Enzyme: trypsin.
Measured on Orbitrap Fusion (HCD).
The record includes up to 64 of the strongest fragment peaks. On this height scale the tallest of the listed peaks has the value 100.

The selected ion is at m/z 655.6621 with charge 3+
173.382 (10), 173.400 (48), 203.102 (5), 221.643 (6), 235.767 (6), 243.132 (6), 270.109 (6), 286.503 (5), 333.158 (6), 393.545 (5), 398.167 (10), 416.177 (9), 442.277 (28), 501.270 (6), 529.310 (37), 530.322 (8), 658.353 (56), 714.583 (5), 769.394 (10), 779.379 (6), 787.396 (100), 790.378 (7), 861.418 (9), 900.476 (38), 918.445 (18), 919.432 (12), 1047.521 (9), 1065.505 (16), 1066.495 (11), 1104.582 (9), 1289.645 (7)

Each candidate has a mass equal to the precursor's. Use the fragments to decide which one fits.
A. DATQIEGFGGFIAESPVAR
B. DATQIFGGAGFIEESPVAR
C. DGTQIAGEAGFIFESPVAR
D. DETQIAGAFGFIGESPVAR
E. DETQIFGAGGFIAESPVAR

(B)

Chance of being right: 99%
Fragment annotation: [(442.277, "y4"), (221.643, "y4(2+)"), (529.310, "y5 +S"), (658.353, "y6 +E"), (787.396, "y7 +E"), (900.476, "y8 +I"), (1104.582, "y10 +GF"), (1289.645, "y13 +GGA"), (416.177, "b4"), (790.378, "b8"), (861.418, "b9 +A"), (918.445, "b10 +G"), (1065.505, "b11 +F"), (769.394, "y7-18"), (270.109, "b3-18"), (398.167, "b4-18"), (333.158, "int. FGGA")]